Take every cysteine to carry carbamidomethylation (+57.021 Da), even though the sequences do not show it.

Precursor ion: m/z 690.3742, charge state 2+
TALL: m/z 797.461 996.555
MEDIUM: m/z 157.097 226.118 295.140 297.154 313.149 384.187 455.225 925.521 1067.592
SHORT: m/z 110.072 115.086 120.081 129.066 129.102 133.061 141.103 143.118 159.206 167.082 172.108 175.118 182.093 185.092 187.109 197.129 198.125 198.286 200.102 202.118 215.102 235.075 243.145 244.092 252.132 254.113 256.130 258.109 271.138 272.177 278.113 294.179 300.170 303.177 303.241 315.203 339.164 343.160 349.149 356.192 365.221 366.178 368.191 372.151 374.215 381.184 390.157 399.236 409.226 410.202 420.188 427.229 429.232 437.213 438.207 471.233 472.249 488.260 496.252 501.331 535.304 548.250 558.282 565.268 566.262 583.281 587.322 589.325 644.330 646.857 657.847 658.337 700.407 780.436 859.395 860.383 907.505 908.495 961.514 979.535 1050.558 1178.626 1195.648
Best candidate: SPQAAQPLVNAGAR, probability 99%
PTMs: none
Residues whose order the peaks leave open: G12-A13
Fragment assignments: 129.066 [int. AG]; 157.097 [a2]; 167.082 [b2-H2O]; 172.108 [int. QA-CO]; 175.118 [y1]; 185.092 [b2]; 198.125 [int. PQ-CO]; 200.102 [int. QA]; 226.118 [int. PQ]; 271.138 [int. QAA]; 295.140 [b3-H2O]; 297.154 [int. PQA]; 303.177 [y3]; 313.149 [b3]; 356.192 [a4]; 366.178 [b4-H2O]; 368.191 [int. PQAA]; 374.215 [y4]; 384.187 [b4]; 399.236 [y8^2+]; 427.229 [a5]; 437.213 [b5-H2O]; 455.225 [b5]; 471.233 [y5-NH3]; 488.260 [y5]; 496.252 [int. PQAAQ]; 565.268 [b6-H2O]; 566.262 [b6-NH3]; 583.281 [b6]; 587.322 [y6]; 646.857 [y13^2+]; 700.407 [y7]; 780.436 [y8-NH3]; 797.461 [y8]; 908.495 [y9-NH3]; 925.521 [y9]; 979.535 [y10-NH3]; 996.555 [y10]; 1050.558 [y11-NH3]; 1067.592 [y11]; 1178.626 [y12-NH3]; 1195.648 [y12]

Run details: The peptides result from digestion with trypsin. MS2 spectra: HCD, acquired on Q Exactive.